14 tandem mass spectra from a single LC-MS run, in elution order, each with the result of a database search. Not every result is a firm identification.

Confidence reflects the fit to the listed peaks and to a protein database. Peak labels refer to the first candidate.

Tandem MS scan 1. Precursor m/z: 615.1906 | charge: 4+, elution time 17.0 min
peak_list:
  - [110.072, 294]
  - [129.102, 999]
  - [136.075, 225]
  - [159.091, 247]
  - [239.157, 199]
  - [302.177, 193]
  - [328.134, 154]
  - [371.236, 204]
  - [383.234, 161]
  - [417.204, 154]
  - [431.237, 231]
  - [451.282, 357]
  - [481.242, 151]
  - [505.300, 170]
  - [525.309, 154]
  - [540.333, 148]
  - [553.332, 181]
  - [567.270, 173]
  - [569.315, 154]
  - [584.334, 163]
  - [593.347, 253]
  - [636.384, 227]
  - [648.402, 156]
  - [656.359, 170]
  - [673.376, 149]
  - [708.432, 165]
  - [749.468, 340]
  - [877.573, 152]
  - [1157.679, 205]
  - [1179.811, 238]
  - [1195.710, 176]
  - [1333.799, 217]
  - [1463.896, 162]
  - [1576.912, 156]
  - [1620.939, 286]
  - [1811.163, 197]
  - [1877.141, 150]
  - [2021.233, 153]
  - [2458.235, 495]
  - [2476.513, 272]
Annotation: nothing assigned
ID: unknown

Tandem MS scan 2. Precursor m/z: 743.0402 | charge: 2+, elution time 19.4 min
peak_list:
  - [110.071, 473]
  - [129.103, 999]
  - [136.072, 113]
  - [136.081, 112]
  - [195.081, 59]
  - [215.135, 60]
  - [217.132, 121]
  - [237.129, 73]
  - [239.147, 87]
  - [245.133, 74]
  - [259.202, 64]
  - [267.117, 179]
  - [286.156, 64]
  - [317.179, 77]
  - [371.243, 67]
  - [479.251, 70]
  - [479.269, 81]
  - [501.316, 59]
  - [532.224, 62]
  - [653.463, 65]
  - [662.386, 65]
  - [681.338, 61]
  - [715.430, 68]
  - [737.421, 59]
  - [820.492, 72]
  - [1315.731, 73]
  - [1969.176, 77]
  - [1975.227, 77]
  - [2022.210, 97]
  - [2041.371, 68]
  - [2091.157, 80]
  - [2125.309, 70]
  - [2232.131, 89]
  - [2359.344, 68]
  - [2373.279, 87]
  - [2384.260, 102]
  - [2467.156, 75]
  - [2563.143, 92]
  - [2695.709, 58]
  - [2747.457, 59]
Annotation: nothing assigned
ID: not identified

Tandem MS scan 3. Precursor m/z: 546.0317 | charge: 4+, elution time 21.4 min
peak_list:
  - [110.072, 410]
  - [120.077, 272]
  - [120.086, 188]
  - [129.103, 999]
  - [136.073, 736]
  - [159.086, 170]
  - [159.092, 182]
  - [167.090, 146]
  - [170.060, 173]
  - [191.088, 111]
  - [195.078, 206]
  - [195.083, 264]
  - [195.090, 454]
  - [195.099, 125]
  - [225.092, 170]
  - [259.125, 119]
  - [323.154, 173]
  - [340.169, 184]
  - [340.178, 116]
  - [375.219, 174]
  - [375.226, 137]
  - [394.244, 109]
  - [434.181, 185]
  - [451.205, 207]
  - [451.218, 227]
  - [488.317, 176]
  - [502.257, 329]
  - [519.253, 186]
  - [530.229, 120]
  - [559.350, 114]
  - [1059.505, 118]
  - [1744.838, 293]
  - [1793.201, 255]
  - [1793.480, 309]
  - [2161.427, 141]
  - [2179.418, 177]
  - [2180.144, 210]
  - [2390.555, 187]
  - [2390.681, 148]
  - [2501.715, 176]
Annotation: nothing assigned
ID: no reliable match

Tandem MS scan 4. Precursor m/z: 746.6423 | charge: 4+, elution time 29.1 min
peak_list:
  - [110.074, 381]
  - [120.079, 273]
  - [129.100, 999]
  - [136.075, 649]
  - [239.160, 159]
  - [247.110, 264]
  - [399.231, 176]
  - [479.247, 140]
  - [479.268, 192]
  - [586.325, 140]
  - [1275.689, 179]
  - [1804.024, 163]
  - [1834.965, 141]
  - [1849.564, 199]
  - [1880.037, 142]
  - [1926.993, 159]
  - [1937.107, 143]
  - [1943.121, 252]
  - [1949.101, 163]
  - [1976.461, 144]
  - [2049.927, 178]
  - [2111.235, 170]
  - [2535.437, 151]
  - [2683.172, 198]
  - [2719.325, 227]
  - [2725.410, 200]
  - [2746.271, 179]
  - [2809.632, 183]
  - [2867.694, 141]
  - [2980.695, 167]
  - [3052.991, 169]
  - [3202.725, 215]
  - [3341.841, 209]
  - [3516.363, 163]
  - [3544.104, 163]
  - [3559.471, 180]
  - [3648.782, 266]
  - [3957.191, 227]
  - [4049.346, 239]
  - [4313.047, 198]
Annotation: nothing assigned
ID: unknown

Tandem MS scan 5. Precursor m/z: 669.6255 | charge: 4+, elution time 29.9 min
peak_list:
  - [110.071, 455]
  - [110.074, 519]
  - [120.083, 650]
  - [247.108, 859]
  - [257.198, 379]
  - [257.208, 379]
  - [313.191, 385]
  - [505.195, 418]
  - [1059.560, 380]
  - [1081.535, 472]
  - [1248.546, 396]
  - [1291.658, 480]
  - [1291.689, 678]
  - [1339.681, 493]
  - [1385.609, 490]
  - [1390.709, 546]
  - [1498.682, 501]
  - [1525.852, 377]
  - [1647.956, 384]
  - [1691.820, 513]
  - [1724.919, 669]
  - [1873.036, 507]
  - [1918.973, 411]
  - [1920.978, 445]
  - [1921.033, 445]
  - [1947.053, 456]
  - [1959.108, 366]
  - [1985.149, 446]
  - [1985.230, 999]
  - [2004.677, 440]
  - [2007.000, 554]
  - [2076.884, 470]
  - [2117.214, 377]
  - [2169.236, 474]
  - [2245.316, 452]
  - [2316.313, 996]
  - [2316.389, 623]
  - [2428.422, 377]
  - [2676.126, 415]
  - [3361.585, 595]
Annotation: nothing assigned
ID: unknown
A peptide near this m/z would explain some peaks: SPVLIIHGTEDEVIDFSH [z=3] - y11 1248.546, b12 1291.658, y12 1385.609, b13 1390.709, y13 1498.682, y17 1920.978

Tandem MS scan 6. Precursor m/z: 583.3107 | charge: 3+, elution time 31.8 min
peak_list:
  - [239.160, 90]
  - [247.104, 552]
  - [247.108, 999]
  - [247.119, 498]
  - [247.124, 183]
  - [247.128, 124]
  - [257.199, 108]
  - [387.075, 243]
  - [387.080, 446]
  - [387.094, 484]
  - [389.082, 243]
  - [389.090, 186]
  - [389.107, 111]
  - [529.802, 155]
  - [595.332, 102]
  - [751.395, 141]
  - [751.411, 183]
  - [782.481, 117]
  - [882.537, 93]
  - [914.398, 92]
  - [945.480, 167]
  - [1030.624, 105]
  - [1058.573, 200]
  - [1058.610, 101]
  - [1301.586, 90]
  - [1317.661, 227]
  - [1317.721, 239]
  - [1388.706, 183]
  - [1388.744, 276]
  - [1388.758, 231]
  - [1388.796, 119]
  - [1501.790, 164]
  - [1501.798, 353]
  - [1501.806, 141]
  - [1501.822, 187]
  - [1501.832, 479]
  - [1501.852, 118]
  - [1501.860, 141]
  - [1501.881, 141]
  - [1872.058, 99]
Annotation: nothing assigned
ID: not identified

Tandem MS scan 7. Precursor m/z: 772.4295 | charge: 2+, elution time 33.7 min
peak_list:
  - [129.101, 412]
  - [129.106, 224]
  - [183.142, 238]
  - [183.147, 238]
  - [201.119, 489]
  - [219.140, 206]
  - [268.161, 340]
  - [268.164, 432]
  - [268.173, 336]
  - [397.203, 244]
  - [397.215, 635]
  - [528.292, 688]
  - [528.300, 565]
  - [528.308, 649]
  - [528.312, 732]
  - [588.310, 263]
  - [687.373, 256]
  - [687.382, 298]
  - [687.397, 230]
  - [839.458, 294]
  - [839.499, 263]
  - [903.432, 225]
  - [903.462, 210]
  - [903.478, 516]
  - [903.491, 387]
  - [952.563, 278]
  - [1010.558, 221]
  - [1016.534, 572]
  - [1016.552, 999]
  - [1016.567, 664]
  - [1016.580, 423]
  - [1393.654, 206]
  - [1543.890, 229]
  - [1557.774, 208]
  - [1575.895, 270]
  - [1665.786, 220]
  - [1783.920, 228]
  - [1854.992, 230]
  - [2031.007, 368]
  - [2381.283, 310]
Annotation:
y5	528.300
b6	588.310
b7	687.382
b9	903.462
b10	1016.552
y8-H2O	839.458
ID: M[Oxidation]KGIAAVTDIPLGEI
Reliability: 0.90
Elemental formula: C68H118N16O22S
Bond coverage: 4 of 14
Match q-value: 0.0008

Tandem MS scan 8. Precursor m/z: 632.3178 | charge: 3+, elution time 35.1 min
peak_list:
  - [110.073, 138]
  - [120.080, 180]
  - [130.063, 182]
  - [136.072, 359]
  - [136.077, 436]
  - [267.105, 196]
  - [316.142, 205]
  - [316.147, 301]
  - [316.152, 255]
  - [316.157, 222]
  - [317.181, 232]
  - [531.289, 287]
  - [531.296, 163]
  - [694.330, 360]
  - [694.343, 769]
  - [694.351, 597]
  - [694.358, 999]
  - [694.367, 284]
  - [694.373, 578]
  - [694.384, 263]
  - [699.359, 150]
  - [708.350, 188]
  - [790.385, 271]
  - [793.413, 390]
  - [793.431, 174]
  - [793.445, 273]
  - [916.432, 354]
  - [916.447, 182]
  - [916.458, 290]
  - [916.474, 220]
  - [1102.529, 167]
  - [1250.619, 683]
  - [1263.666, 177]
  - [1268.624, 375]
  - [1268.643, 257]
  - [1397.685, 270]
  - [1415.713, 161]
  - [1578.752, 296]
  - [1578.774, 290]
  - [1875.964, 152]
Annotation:
y4	531.289
y5	694.351
y6	793.413
b6^2	316.157
b9	916.432
b10	1102.529
a3	317.181
imm(Y)	136.077
ID: DKTQSAVADWVYNELR
Reliability: 0.90
Elemental formula: C83H127N23O28
Bond coverage: 5 of 15
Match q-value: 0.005

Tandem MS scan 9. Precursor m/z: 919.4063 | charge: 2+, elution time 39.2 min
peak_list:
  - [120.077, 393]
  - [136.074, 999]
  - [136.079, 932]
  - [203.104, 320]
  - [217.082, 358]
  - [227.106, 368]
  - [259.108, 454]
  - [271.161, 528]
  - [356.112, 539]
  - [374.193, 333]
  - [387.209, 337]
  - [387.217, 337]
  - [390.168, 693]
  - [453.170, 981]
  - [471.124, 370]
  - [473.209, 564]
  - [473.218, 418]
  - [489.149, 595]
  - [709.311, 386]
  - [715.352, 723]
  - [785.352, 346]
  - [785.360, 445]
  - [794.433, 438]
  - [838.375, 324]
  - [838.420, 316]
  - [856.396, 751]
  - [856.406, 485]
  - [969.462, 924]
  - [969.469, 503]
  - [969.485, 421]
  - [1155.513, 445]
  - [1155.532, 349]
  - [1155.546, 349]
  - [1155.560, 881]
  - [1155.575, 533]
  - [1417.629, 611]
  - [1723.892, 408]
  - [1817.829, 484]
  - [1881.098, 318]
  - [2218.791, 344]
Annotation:
b6	785.352
b7	856.396
b8	969.469
b10	1155.532
b7-H2O	838.375
a1	120.077
imm(Y)	136.074
ID: FPEYTFAIADEEDYAG
Reliability: 0.90
Elemental formula: C85H112N16O30
Bond coverage: 4 of 15
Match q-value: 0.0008

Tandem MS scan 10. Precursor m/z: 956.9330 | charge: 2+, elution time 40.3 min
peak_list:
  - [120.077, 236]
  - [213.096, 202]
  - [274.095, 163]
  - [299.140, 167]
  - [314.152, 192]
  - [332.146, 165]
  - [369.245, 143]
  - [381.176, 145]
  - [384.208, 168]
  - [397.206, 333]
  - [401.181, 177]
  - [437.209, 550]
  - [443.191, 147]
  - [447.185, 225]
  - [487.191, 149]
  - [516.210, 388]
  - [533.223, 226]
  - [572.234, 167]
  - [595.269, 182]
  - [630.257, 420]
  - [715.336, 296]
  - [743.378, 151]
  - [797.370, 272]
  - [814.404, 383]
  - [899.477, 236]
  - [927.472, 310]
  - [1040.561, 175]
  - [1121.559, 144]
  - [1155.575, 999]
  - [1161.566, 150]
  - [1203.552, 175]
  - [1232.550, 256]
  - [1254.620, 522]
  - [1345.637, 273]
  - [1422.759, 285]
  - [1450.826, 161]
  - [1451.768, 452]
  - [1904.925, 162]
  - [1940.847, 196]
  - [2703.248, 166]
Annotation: nothing assigned
ID: none found

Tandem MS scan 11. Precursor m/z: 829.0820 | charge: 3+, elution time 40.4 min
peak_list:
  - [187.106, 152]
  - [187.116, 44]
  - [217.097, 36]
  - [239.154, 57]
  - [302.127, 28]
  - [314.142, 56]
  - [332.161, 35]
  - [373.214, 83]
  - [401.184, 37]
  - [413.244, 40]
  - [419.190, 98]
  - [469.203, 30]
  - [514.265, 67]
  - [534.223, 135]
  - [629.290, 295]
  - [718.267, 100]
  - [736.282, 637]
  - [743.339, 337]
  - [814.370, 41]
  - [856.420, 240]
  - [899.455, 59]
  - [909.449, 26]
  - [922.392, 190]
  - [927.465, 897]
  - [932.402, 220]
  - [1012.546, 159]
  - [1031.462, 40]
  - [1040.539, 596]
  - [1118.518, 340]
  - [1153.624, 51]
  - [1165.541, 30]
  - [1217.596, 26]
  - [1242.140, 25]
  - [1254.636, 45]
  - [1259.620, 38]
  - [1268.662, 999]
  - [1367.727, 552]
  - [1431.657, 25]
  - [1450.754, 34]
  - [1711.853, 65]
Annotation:
y2	187.106
y3	302.127
y9	922.392
y11	1118.518
y12	1217.596
b4	514.265
b5	629.290
b6	743.339
b7	856.420
b8	927.465
b9	1040.539
b10	1153.624
b11	1268.662
b12	1367.727
b8-H2O	909.449
a8	899.455
a9	1012.546
int. PSF	332.161
int. RED	401.184
int. AIID	413.244
int. PSFS	419.190
int. PSFSD	534.223
ID: IREDDNIAIIDVPVPSFSDSDPA
Reliability: 0.99
Elemental formula: C108H169N27O40
Bond coverage: 12 of 22
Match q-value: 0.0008

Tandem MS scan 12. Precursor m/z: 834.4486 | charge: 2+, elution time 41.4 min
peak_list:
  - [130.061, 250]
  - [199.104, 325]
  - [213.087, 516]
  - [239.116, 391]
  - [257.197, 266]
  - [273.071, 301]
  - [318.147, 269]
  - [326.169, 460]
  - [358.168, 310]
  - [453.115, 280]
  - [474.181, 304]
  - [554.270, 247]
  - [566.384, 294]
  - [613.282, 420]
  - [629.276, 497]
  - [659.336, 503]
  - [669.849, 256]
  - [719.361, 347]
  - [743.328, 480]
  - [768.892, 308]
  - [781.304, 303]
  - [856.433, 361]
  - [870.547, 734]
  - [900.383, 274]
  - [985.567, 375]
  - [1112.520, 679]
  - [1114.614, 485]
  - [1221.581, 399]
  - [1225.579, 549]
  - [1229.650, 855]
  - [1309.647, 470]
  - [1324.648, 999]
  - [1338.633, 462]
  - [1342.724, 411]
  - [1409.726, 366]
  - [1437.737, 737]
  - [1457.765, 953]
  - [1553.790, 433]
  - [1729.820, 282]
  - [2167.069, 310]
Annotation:
y8	870.547
y9	985.567
y10	1114.614
y11	1229.650
y12	1342.724
y13	1457.765
b3	326.169
b5	554.270
b11	1225.579
b11^2	613.282
b12	1338.633
b12^2	669.849
b13	1437.737
b13^2	719.361
b14^2	768.892
a13	1409.726
int. PD	213.087
ID: LPDLDEDGVRDLVVL
Reliability: 0.99
Elemental formula: C73H122N18O26
Bond coverage: 10 of 14
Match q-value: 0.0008

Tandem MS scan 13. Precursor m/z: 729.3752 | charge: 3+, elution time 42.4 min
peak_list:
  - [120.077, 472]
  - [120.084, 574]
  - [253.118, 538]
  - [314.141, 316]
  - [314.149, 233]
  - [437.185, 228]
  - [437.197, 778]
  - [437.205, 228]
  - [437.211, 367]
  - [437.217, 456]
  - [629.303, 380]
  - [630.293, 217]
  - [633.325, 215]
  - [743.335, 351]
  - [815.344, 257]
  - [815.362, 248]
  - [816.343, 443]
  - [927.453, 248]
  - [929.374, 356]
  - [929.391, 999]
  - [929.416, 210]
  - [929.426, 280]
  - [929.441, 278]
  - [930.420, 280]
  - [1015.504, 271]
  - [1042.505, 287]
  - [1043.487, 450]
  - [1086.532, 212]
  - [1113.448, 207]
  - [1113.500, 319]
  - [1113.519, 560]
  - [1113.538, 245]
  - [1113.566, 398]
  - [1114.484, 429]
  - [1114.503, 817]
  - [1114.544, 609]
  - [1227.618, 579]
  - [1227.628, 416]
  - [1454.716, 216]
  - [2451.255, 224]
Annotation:
y2	253.118
y4	437.205
y6	633.325
b7	815.344
b8	929.391
b10	1113.519
b13	1454.716
ID: ADIREDDNIAIIDVPVPSFS
Reliability: 0.90
Elemental formula: C96H152N24O34
Bond coverage: 7 of 19
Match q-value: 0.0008

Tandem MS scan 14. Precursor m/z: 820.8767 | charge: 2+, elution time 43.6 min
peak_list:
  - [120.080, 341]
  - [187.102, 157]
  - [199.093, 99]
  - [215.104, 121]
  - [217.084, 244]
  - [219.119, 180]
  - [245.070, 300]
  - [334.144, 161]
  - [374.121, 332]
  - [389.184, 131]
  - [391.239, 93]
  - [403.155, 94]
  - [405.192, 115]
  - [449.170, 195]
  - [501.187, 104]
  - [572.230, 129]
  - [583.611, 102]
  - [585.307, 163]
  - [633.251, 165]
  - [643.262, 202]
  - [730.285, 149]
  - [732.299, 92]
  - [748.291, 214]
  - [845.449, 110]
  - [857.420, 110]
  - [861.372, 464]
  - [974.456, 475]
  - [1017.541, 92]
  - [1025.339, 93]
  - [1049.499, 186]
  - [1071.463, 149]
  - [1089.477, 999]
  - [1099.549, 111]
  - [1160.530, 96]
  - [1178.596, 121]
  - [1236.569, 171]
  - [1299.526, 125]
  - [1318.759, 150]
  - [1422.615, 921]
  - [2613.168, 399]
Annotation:
y4	405.192
b2	245.070
b3	374.121
b5	633.251
b6	748.291
b7	861.372
b8	974.456
b9	1089.477
b10	1236.569
b12	1422.615
b6-H2O	730.285
b9-H2O	1071.463
a2	217.084
int. DV	215.104
int. DFA	334.144
int. EMK	389.184
int. DFAD	449.170
imm(F)	120.080
ID: DEEMKDLLDFADVT
Reliability: 0.99
Elemental formula: C70H109N15O28S
Bond coverage: 9 of 13
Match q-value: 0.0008

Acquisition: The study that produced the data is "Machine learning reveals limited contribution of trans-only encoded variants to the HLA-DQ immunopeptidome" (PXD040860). Biological source: Homo sapiens. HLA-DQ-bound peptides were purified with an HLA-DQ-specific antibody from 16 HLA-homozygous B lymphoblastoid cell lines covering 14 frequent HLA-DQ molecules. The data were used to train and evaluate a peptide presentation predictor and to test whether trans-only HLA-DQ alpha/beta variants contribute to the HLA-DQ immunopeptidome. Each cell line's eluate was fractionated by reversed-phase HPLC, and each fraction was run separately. The sample: run type: fraction series; strain: IHW09063; material: HLA-homozygous B lymphoblastoid cells; medium: RPMI with 15% fetal bovine serum and sodium pyruvate; extract: HLA-DQ-bound peptides (SPVL3 antibody affinity eluate); fraction: RP-HPLC fraction 25. No digest: the peptides were measured without adding a protease. Tandem mass spectra were obtained on TripleTOF 5600.